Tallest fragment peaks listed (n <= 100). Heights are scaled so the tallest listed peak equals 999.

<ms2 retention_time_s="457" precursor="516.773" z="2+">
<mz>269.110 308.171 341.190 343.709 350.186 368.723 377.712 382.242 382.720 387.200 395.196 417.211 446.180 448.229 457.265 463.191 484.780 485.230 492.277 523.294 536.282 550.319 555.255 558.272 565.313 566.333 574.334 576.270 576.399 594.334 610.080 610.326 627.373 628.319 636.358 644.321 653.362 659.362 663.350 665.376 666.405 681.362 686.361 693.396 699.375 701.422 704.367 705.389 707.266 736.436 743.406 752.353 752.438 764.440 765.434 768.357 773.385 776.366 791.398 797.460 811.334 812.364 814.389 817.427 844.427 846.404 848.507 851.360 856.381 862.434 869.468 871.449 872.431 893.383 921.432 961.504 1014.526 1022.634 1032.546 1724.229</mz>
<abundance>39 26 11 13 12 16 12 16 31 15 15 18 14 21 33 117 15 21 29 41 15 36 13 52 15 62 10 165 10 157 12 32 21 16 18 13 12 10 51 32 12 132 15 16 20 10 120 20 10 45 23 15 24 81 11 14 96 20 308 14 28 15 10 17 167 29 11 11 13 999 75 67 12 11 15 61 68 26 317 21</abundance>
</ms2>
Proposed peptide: AVASKIGHSY
Confidence in the match: almost certain
Not ruled out: none
Elemental formula: C46H73N13O14 | Calculated mass: 1031.5400 Da | Source protein: Caspase recruitment domain-containing protein 6 (CARD6, Q9BX69) | Residues: 844-853 | Organism: Homo sapiens | Residues whose order the peaks leave open: S9-Y10
Fragment ions:
269.11: y2 +SY
463.19: y4 +GH
576.27: y5 +I
704.37: y6 +K
791.40: y7 +S
862.43: y8 +A
961.50: y9 +V
457.27: b5
627.37: b7 +IG
764.44: b8 +H
382.72: b8++
558.27: y5-H2O
686.36: y6-H2O
773.39: y7-H2O
387.20: y7-H2O++
844.43: y8-H2O
736.44: a8
1032.55: p
308.17: int(IGH)
395.20: int(IGHS)
765.43: b8 isotope

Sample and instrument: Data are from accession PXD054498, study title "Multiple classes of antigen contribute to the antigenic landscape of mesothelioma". The sample derives from Homo sapiens. Experimental condition: material: pleural effusion cells; clinical group: epithelioid malignant pleural mesothelioma; extract: HLA class I peptides (W6/32 immunoprecipitation). Peptides analyzed as is, no protease digest. MS instrument: Bruker Daltonics timsTOF series.